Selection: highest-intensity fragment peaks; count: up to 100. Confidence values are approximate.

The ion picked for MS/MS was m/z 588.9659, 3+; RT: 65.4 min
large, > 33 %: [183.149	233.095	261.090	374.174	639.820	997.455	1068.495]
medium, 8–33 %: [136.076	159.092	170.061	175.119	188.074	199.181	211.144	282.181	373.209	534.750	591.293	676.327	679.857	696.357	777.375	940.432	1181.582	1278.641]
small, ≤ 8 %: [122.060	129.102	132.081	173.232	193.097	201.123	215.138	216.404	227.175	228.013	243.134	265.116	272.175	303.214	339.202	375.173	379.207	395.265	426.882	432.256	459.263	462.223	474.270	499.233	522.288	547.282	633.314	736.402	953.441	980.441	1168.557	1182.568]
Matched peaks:
- 136.076: immonium Y
- 175.119: y1+
- 183.149: internal IP-CO
- 199.181: internal II-CO
- 211.144: internal IP
- 215.138: internal EI-CO
- 227.175: internal II
- 233.095: a2+
- 243.134: internal EI
- 261.090: b2+
- 265.116: internal YT
- 282.181: internal PLA
- 303.214: y2+
- 339.202: internal PLAG
- 374.174: b3+
- 395.265: internal IPLA
- 432.256: y3+
- 499.233: y8++
- 534.750: y9++
- 547.282: y4+
- 591.293: y10++
- 639.820: y11++
- 676.327: y5+
- 696.357: y12++
- 777.375: y6+
- 940.432: y7+
- 980.441: y8-NH3+
- 997.455: y8+
- 1068.495: y9+
- 1181.582: y10+
- 1278.641: y11+
Peptide matches: {"MEIIPLAGYTEDEKR": "firm"}
Mods: none; Elemental formula: C77H125N19O26S; Precursor mass error: -0.3 ppm; Bonds covered: 13 of 14; Precursor neutral mass: 1763.876 Da

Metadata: Sample origin: Paracoccus denitrificans SD1. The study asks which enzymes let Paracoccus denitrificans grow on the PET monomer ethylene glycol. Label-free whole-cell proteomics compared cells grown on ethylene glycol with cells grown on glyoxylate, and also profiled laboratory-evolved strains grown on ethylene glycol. Sample details: material: cells. The proteins had been digested by trypsin. Run on Orbitrap Exploris 480, fragmented with HCD.